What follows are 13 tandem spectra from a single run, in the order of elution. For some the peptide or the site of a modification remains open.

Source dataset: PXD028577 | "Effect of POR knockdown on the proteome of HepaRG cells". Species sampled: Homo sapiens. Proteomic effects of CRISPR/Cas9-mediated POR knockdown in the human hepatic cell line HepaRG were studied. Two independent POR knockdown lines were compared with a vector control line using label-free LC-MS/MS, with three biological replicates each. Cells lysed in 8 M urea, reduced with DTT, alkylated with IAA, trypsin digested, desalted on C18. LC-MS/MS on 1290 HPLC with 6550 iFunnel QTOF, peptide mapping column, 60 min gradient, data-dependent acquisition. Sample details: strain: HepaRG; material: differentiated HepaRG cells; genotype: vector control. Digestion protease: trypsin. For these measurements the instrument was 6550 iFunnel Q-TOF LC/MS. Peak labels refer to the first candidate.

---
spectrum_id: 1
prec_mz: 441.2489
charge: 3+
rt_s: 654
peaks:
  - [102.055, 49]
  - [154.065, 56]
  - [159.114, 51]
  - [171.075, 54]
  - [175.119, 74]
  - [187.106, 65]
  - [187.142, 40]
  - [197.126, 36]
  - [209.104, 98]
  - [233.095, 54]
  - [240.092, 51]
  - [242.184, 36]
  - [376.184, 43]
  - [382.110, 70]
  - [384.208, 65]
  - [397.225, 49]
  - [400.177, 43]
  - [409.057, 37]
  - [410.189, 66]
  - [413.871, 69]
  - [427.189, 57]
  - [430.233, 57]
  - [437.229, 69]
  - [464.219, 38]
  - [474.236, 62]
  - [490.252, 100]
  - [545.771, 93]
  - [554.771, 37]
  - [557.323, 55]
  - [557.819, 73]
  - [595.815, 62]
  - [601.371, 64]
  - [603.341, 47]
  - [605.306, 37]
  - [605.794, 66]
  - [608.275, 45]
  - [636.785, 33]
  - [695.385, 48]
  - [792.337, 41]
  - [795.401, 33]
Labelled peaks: y1 175.12, y5 601.37, y10(2+) 557.32, b2 209.10, b6 608.28, E immonium 102.06
Best hit: AHAEQAIGQLKR (90%)
Mass error: -1.0 ppm
Observed mass: 1320.725 Da
Residues whose order the peaks leave open: A1-H2, A3-A6, G8-K11

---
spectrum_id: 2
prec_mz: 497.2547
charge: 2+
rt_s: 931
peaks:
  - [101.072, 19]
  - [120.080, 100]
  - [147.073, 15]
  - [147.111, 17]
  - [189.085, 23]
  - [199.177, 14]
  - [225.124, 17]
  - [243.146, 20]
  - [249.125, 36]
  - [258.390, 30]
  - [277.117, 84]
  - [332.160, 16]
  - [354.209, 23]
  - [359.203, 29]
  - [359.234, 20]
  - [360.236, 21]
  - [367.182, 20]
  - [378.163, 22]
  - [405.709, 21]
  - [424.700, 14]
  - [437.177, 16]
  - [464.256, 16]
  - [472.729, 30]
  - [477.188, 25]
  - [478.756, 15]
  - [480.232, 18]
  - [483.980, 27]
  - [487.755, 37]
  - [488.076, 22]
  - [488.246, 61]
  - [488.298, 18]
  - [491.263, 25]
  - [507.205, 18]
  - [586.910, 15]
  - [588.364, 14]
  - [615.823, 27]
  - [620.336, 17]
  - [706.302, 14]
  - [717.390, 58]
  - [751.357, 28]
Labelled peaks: y3 359.23, y6 717.39, y6(2+) 359.20, b2 277.12, b3 378.16, b4 507.21, b6 706.30, a2 249.13, precursor-H2O(2+) 488.25, Q immonium 101.07, F immonium 120.08
Best hit: FETEQALR (90%)
Mass error: +2.1 ppm
Observed mass: 992.495 Da
Residues whose order the peaks leave open: F1-E2, L7-R8

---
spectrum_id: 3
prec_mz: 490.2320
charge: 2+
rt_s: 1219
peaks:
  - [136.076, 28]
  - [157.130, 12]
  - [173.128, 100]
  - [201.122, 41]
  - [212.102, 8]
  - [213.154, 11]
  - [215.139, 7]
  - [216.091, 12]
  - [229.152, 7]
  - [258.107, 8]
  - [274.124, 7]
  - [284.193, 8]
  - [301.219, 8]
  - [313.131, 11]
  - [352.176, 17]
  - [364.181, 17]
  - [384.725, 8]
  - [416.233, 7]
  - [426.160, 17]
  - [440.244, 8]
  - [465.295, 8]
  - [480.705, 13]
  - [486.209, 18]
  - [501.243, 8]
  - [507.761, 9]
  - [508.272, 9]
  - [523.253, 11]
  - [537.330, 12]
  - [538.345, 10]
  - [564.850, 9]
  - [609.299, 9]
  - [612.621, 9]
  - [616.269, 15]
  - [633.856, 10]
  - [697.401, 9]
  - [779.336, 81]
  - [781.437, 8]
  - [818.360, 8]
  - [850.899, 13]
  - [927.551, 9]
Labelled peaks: y3 501.24, y4 616.27, y5 779.34, b2 201.12, b3 364.18, a2 173.13, Y immonium 136.08
Best hit: SIYDYYR (85%)
Mass error: +4.8 ppm
Observed mass: 978.449 Da
Residues whose order the peaks leave open: S1-I2, Y5-R7

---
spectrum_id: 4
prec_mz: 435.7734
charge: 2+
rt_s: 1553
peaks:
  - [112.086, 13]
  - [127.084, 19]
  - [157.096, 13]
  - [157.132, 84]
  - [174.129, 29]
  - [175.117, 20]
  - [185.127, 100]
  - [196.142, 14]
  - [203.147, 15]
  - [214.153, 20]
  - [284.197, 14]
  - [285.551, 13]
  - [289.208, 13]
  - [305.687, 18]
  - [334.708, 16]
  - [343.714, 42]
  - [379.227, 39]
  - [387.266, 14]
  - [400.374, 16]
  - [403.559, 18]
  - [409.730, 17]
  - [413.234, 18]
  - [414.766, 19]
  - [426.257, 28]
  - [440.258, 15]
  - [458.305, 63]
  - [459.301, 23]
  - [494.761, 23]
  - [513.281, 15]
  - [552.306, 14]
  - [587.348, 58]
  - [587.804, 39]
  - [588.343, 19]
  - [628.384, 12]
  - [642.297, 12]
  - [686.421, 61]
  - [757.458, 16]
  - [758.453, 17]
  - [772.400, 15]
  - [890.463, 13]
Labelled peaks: y1 175.12, y3 387.27, y4 458.31, y5 587.35, y6 686.42, y6(2+) 343.71, y7 757.46, y7(2+) 379.23, b2 185.13, b3 284.20, b4 413.23, y6-H2O(2+) 334.71, a2 157.13, R-NH3 immonium 112.09
Best hit: LAVEAVLR (85%)
Mass error: -1.4 ppm
Observed mass: 869.532 Da
Residues whose order the peaks leave open: V6-L7

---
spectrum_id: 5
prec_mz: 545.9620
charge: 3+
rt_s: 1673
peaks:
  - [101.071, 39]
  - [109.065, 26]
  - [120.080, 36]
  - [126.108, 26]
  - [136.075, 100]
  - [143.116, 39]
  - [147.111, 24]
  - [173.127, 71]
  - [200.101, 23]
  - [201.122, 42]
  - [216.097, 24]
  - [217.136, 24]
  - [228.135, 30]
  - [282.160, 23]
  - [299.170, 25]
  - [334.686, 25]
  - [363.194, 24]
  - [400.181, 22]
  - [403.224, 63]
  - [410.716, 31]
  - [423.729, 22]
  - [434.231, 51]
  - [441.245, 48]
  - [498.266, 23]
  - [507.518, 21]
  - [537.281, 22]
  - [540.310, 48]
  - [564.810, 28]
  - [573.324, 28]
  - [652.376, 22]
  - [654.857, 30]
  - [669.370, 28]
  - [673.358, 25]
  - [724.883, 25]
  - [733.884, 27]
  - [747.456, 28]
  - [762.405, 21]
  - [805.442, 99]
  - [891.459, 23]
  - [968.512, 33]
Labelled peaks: y1 147.11, y7 805.44, y7(2+) 403.22, y8 968.51, b3 299.17, b5 441.25, b6 540.31, y13-NH3(2+) 724.88, a2 143.12, Q immonium 101.07, Y immonium 136.08
Best hit: AVQAAVQYPYEVGIK (90%)
Mass error: -1.6 ppm
Observed mass: 1634.864 Da
Residues whose order the peaks leave open: A1-Q3, P9-I14

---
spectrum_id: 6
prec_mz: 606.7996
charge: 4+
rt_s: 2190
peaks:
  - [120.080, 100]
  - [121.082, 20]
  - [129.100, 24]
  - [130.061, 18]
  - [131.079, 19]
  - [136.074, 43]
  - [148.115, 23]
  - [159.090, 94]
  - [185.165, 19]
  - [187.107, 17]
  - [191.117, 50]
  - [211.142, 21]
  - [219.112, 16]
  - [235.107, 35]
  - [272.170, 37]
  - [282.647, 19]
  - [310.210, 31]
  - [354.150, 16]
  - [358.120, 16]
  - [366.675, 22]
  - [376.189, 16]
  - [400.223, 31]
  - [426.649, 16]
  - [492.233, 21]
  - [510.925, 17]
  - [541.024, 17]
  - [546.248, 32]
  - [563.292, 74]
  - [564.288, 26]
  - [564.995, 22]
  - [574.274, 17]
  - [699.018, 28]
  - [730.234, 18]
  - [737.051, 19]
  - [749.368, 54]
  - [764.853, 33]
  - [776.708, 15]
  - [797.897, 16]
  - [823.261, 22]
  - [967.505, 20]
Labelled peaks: y2 272.17, y3 400.22, y4 563.29, y5 749.37, b10(2+) 492.23, b15(2+) 764.85, y5-NH3(2+) 366.68, a2 131.08, int(PL) 211.14, int(PLGYD) 546.25, F immonium 120.08, Y immonium 136.07, W immonium 159.09, F immonium 13C 121.08
Best hit: GTWERPGGAAPLGYDFWYQPR (90%)
Mass error: +10.1 ppm
Observed mass: 2423.169 Da
Residues whose order the peaks leave open: G1-A10, P11-D15, P20-R21

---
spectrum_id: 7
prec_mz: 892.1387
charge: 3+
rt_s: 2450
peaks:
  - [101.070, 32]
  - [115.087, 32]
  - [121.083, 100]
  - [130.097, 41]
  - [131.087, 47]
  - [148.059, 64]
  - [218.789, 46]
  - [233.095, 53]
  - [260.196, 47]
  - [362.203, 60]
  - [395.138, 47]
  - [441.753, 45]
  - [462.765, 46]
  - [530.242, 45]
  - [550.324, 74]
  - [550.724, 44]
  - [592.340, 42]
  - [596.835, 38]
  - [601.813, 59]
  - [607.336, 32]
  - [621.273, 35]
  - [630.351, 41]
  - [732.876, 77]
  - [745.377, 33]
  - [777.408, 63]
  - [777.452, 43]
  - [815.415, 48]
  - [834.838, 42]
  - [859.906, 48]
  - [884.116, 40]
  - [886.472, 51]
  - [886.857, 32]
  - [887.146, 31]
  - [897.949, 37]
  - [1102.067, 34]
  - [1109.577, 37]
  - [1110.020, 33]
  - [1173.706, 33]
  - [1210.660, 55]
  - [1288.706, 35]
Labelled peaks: y2 260.20, y13(2+) 732.88, b7(2+) 441.75, b10 1210.66, b10-H2O(2+) 596.84, precursor-NH3(3+) 886.47, Q immonium 101.07
Best hit: RLC(+57.02)NKPIQSLPNMDSIFSEALLK (60%)
Observed mass: 2673.394 Da

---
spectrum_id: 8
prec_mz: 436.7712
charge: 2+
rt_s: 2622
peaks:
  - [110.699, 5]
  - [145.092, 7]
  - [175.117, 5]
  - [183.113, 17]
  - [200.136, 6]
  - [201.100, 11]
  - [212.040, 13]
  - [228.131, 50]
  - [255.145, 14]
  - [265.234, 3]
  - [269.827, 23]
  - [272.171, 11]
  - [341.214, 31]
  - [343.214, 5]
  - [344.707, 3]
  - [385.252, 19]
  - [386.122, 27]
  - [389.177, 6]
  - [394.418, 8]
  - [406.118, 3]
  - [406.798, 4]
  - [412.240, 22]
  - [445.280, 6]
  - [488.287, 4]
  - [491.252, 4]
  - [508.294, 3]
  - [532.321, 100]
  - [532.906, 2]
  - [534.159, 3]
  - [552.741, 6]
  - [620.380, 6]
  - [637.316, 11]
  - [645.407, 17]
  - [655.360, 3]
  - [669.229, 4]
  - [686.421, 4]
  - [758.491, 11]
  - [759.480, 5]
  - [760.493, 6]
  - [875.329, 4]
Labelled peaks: y1 175.12, y2 272.17, y4 532.32, y5 645.41, b3 228.13, b4 341.21, y2-NH3 255.15, a3 200.14
Best hit: GIGLLFPR (75%); else GGILLFPR (5%)
Observed mass: 871.528 Da

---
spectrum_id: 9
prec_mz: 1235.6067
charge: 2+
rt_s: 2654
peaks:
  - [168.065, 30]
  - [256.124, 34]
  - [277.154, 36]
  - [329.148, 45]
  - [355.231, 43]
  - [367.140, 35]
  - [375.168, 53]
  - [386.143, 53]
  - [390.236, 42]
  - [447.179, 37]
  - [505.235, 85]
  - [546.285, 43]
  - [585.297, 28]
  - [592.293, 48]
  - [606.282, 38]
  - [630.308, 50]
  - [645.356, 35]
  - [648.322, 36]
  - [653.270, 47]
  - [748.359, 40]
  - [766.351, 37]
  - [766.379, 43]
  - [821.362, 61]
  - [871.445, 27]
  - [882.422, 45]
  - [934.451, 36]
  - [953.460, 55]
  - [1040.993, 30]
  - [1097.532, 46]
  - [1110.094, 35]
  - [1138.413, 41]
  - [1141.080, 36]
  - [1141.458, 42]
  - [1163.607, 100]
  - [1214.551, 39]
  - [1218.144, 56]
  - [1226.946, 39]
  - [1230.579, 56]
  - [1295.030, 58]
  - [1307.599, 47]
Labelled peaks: y4 505.24, y5 606.28, y7 882.42, y8 953.46, y10 1163.61, y19(2+) 1040.99, y20(2+) 1097.53, b2 277.15, b3 390.24, b5 592.29, b7 766.35, b9 934.45, b12 1307.60, b7-H2O 748.36
Best hit: YILSDSSPAPEFPLAYLTSENR (90%)
Mass error: -3.0 ppm
Observed mass: 2469.199 Da
Residues whose order the peaks leave open: Y1-I2, S4-D5, P8-A9, P10-F12, P13-L14, Y16-L17, S19-R22

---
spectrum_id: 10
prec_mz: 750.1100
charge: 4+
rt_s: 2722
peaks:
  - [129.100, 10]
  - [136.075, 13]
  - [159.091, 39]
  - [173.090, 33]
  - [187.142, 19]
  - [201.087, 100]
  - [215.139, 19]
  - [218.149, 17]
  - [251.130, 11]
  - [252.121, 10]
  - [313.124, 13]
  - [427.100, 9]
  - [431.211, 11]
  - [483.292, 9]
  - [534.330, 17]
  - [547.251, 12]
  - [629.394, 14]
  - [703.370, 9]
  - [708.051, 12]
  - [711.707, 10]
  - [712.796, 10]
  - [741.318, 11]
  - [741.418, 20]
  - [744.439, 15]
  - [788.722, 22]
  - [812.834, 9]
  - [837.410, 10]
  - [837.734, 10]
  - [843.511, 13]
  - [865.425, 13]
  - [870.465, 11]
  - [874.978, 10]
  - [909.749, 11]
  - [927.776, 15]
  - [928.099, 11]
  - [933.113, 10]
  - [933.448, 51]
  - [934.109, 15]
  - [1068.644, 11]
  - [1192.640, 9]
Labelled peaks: y2 218.15, y6 744.44, y7 843.51, y22(3+) 837.41, y25(3+) 933.11, b2 201.09, b15(2+) 812.83, a2 173.09, Y immonium 136.08, W immonium 159.09
Best hit: AEADTFMFEGHDTTASGLSWVLYHLAK (60%)
Observed mass: 2996.411 Da

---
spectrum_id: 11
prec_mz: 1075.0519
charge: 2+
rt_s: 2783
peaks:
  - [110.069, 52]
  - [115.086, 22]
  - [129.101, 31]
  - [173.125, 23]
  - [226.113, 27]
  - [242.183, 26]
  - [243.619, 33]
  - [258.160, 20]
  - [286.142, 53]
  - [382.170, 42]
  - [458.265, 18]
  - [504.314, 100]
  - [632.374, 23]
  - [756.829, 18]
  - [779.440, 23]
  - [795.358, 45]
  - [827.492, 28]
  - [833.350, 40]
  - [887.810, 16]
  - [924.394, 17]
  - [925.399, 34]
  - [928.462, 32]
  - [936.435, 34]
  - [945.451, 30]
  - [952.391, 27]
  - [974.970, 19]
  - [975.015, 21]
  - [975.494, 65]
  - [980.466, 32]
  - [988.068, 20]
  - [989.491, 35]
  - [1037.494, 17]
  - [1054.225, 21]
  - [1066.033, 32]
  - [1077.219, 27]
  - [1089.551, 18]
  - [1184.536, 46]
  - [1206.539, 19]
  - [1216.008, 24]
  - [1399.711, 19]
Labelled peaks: y4 504.31, y6 632.37, y7 779.44, b8 795.36, b9 924.39, b10 1037.49, b11 1184.54, b18(2+) 945.45, y1-H2O 129.10, y2-H2O 242.18, b18-H2O(2+) 936.44, a2 173.13, precursor-H2O(2+) 1066.03, H immonium 110.07
Best hit: TVIGDHGDELFSVFGAPFLK (90%)
Mass error: +0.0 ppm
Observed mass: 2148.089 Da
Residues whose order the peaks leave open: T1-D8, S12-V13, G15-A16, P17-F18, L19-K20

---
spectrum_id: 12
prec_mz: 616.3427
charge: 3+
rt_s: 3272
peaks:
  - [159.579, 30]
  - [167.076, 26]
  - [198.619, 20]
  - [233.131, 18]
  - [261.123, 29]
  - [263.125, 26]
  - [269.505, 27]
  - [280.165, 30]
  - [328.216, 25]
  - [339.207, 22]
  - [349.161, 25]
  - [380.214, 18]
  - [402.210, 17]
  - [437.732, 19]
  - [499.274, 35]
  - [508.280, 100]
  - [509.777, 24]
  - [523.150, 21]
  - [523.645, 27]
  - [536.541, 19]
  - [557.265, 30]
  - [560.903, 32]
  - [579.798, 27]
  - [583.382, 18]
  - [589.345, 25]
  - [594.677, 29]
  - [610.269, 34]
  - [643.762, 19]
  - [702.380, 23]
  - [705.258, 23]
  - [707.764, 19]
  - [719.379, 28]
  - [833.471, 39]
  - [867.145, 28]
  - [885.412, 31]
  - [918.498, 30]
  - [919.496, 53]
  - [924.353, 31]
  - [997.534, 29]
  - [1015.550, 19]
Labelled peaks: y8 918.50, y9 1015.55, y9(2+) 508.28, b2 261.12, b6 719.38, y9-H2O 997.53, y9-H2O(2+) 499.27, a2 233.13
Best hit: M(+15.99)LTLLMLPPTFGDLLR (65%); else MLTLLM(+15.99)LPPTFGDLLR (25%)
Observed mass: 1846.006 Da

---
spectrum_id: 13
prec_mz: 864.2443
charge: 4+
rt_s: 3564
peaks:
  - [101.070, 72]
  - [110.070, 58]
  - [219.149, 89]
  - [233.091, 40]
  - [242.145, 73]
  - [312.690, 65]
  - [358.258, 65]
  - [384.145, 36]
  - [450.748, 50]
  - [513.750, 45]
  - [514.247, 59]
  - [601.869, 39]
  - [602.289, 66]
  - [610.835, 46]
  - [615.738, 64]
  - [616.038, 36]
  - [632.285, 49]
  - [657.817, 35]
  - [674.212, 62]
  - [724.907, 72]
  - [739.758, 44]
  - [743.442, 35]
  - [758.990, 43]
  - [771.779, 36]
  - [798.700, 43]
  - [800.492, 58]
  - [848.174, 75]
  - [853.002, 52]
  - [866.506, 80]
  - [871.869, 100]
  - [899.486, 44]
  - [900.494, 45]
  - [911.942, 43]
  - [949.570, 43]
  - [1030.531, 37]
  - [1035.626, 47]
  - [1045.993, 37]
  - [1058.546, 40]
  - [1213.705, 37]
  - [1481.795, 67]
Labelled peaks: y8 899.49, y9 1030.53, y14 1481.80, b13(2+) 724.91, b16(2+) 866.51, b19(2+) 1035.63, a2 219.15, Q immonium 101.07, y8 13C 900.49
Best hit: VFPPNLERPTLAIIGLIQPLGAIMPISELQGR (60%)
Observed mass: 3452.948 Da